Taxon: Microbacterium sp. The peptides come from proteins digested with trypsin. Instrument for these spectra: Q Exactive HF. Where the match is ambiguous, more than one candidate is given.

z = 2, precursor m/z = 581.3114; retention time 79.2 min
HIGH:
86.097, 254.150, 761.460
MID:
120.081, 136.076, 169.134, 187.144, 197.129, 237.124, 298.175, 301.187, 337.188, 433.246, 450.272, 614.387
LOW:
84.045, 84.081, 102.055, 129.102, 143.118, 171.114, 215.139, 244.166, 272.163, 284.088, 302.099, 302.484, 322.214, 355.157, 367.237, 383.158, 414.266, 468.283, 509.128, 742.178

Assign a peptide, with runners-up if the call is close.
* EGDVFSLIGPK, 0.99

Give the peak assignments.
84.045	imm E-H2O
84.081	imm K-NH3
86.097	imm L/I
102.055	a1
120.081	imm F
129.102	y1-H2O
143.118	int(IG-CO)
171.114	int(IG)
244.166	y2
284.088	b3-H2O
301.187	y3
302.099	b3
383.158	b4-H2O
414.266	y4
614.387	y6
761.460	y7

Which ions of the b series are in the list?
b3.

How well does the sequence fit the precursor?
With a calculated m/z of 581.3111, the error comes to +0.4 ppm.

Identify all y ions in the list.
y2, y3, y4, y6 and y7.